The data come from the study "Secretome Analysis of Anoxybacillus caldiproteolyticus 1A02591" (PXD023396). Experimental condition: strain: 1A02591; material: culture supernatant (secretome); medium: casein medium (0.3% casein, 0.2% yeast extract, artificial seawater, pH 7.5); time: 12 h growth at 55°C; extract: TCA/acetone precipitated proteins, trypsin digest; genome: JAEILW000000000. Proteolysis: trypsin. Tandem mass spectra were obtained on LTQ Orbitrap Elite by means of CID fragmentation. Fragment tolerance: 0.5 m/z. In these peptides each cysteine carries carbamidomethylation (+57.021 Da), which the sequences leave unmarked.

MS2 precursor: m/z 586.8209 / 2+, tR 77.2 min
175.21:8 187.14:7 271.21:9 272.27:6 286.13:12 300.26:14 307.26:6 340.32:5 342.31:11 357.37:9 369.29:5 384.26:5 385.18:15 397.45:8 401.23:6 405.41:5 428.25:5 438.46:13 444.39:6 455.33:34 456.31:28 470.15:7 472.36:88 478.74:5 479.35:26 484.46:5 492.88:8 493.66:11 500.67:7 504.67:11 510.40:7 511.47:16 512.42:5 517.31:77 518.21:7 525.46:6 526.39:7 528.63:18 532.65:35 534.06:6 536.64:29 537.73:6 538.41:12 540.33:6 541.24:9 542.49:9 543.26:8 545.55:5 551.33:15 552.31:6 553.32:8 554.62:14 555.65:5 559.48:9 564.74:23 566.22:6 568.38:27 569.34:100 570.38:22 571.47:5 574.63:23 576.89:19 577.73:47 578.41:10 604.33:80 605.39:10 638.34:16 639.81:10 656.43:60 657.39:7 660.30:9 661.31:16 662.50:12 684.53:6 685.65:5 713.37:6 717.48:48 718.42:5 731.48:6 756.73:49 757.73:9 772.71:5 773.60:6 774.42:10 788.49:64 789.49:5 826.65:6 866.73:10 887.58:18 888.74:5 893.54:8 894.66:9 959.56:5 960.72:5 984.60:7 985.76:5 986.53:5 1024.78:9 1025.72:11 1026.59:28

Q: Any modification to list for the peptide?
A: Negative.

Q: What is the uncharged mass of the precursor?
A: 1171.627 Da, the result of (m/z minus 1.00728) times 2.

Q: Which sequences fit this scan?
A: GDIVALSPICK [99%]

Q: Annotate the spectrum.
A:
286.13,b3
307.26,y2
385.18,b4
444.39,y8++
517.31,y4
518.21,y4 iso1
551.33,b6-H2O
552.31,b6-H2O iso1
569.34,b6
570.38,b6 iso1
577.73,parent-H2O++
604.33,y5
605.39,y5 iso1
638.34,b7-H2O
656.43,b7
657.39,b7 iso1
717.48,y6
718.42,y6 iso1
788.49,y7
789.49,y7 iso1
887.58,y8
888.74,y8 iso1
1026.59,b10

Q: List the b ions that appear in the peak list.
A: b3, b4, b6, b7 and b10.

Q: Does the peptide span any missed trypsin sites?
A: The peptide contains none.

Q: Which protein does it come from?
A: Menaquinol:cytochrome c reductase iron-sulfur subunit (HNR31_001821, A0A7W0BYJ4), residues 92 to 102.